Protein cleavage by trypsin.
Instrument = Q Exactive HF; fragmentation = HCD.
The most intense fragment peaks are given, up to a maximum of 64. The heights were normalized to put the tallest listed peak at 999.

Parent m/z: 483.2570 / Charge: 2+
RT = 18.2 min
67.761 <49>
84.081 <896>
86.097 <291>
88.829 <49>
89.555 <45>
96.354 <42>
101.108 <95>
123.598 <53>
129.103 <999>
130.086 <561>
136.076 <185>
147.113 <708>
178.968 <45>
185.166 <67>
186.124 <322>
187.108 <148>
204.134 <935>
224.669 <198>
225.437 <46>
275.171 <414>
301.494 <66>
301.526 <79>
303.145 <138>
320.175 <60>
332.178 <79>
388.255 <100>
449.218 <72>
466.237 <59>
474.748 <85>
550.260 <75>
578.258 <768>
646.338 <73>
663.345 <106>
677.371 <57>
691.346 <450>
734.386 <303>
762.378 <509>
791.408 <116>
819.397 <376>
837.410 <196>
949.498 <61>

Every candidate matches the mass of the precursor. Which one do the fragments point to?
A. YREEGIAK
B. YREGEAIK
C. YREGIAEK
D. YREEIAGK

D.

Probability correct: 99%
Peak identities: immonium K-NH3 at 84.081; immonium L/I at 86.097; immonium K at 101.108; y1-H2O at 129.103; y1-NH3 at 130.086; immonium Y at 136.076; y1 at 147.113; y2-H2O at 186.124; y2-NH3 at 187.108; y2 at 204.134; y3 at 275.171; b2-NH3 at 303.145; b2 at 320.175; y4 at 388.255; b3 at 449.218; precursor-NH3 2+ at 474.748; a4 at 550.260; b4 at 578.258; y6 at 646.338; a5 at 663.345; b5 at 691.346; a6 at 734.386; b6 at 762.378; a7 at 791.408; b7 at 819.397